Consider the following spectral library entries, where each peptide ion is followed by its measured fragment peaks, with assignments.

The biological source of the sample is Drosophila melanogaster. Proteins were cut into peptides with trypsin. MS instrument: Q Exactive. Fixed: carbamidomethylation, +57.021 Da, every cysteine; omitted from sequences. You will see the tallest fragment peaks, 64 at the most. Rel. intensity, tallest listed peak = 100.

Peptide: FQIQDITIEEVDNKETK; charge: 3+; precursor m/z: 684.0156
147.114 | 14 y1
165.103 | 75
175.120 | 12
178.054 | 13
179.038 | 10
187.145 | 11 int. IT-CO
197.129 | 12 int. IT-H2O
201.124 | 13
210.025 | 30
214.156 | 11 int. QI-CO
215.140 | 12 int. IT
219.149 | 26
220.927 | 37
222.923 | 14
225.044 | 12
225.124 | 10
239.095 | 22
240.136 | 9
242.082 | 10
242.151 | 23 int. QI
244.093 | 21 int. QD
247.145 | 9
248.161 | 19 y2
259.110 | 30 b2-NH3
265.960 | 10
276.134 | 100 b2
298.941 | 10
299.062 | 10
312.157 | 10 int. DIT-H2O
330.167 | 10 int. DIT
352.989 | 9
355.070 | 51
357.177 | 49 int. IQD
359.028 | 68
428.967 | 16
429.089 | 62
440.215 | 12
468.213 | 12
546.270 | 9 y9 2+
553.301 | 11
619.343 | 20 y5
653.330 | 10 y11 2+
674.857 | 12
709.382 | 9
709.879 | 13 y12 2+
734.368 | 27 y6
764.449 | 8
767.391 | 13 y13 2+
769.456 | 11
822.908 | 19 y14-NH3 2+
831.421 | 14 y14 2+
833.440 | 28 y7
884.517 | 8
887.958 | 27 y15 2+
902.448 | 18
962.482 | 36 y8
1070.552 | 8 b9-H2O
1073.517 | 15 y9-H2O
1091.525 | 70 y9
1125.562 | 10
1204.610 | 33 y10
1305.656 | 57 y11
1418.767 | 9
1533.756 | 19 y13
Estimated probability: 99%

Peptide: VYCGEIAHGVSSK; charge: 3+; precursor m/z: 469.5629
101.071 | 8
102.055 | 3 E immonium
110.071 | 19 H immonium
115.021 | 10
117.017 | 2
129.102 | 24 y1-H2O
130.086 | 7 y1-NH3
133.043 | 18 C(cam) immonium
136.076 | 100 Y immonium
147.076 | 6
147.113 | 11 y1
160.042 | 16
162.039 | 3
173.092 | 15
173.129 | 3
175.119 | 3
181.097 | 15
199.181 | 6
202.053 | 3
210.025 | 9
215.140 | 3
218.059 | 11 int. CG
225.099 | 11
234.145 | 9 y2
235.144 | 52 a2
241.997 | 6
260.124 | 2
263.138 | 10 b2
312.131 | 7
321.176 | 16 y3
324.100 | 10 int. YC
327.101 | 3
338.182 | 3
340.144 | 6
347.101 | 25 int. CGE
373.217 | 3
381.188 | 3 int. HGVS
399.728 | 5 y8 2+
425.214 | 8
460.181 | 3
460.243 | 2 y5-NH3
466.201 | 3
477.266 | 16 y5
484.214 | 3
492.759 | 14 y10 2+
563.766 | 5 y11-H2O 2+
564.261 | 7 y11-NH3 2+
572.775 | 31 y11 2+
579.291 | 3
597.301 | 3 y6-NH3
614.323 | 23 y6
635.378 | 8
654.306 | 8 y12 2+
667.351 | 2 y7-H2O
685.362 | 25 y7
711.278 | 7
725.297 | 3
739.443 | 3
746.411 | 2
763.429 | 5
798.442 | 18 y8
824.373 | 3
927.486 | 2 y9
984.506 | 20 y10
Estimated probability: 99%